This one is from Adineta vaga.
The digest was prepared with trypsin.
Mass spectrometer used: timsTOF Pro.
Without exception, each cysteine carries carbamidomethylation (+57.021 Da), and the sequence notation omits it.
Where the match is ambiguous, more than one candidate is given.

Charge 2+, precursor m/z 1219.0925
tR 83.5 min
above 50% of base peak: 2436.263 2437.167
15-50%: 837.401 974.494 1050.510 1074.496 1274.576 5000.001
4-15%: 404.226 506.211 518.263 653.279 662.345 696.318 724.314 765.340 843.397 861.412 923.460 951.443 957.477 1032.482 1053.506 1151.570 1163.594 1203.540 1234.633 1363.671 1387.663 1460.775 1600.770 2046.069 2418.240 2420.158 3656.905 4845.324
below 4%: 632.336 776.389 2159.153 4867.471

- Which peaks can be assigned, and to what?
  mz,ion
404.23,y3 +TQR
632.34,y5 +EV
1074.50,y9
1203.54,y10 +E
1274.58,y11 +A
1387.66,y12 +L
1600.77,y14 +NV
506.21,b4
653.28,b5 +F
724.31,b6 +A
837.40,b7 +I
951.44,b8 +N
1050.51,b9 +V
1163.59,b10 +L
1234.63,b11 +A
1363.67,b12 +E
957.48,y17-18^2+
696.32,a6
2437.17,precursor

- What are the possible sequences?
  MTCLFAINVLAEPCGQEVTQR (0.99)

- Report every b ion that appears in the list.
  b4, b5, b6, b7, b8, b9, b10, b11 and b12.